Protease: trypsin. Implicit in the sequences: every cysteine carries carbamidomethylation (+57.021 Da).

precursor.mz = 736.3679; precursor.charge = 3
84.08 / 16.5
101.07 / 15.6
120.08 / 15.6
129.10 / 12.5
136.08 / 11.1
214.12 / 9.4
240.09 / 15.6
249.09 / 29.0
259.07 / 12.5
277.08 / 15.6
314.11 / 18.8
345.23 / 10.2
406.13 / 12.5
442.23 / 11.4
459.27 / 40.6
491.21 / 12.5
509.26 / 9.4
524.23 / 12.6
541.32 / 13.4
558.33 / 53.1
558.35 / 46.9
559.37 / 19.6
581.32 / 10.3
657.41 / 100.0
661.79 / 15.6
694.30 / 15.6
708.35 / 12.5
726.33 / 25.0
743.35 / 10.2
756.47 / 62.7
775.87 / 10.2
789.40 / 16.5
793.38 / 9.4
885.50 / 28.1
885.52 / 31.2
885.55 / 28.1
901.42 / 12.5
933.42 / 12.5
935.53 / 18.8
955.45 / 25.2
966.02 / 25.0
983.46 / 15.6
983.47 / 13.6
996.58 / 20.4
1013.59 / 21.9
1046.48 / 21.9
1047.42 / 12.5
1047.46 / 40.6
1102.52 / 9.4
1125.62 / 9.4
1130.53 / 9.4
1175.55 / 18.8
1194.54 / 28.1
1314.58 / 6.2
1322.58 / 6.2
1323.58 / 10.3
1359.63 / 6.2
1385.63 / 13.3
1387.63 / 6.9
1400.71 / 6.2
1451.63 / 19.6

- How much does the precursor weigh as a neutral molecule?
  2206.082 Da, i.e. (m/z − 1.00728) × 3.

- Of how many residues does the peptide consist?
  It contains 18 residues.

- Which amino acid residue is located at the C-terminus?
  Arginine, R.

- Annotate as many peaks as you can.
  y3 = 345.23; y4 = 459.27; y5 = 558.33; y6 = 657.41; y7 = 756.47; y8 = 885.52; y9 = 1013.59; y16^2 = 966.02; b2 = 277.08; b3 = 406.13; b8 = 1047.42; b8^2 = 524.23; b9 = 1194.54; b10 = 1322.58; b10^2 = 661.79; b11 = 1451.63; b11^2 = 726.33; b12^2 = 775.87; y4-NH3 = 442.23; y5-NH3 = 541.32; y9-NH3 = 996.58; y12-H2O = 1400.71; b2-H2O = 259.07; b8-CH4SO = 983.46; b9-CH4SO = 1130.53; b11-CH4SO = 1387.63; a2 = 249.09; internal VN = 214.12; imm. F = 120.08

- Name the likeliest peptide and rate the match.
  M(+15.99)EEINREEFQEVVVNIGR [high]

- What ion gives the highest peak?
  At m/z 657.41 the ion is y6, which denotes the last 6 residues (VVNIGR), charge 1+.

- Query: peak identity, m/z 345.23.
  Assignment for m/z 345.23: y3, i.e. the last 3 residues (IGR), charge 1+.

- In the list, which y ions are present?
  y3, y4, y5, y6, y7, y8, y9 and y16.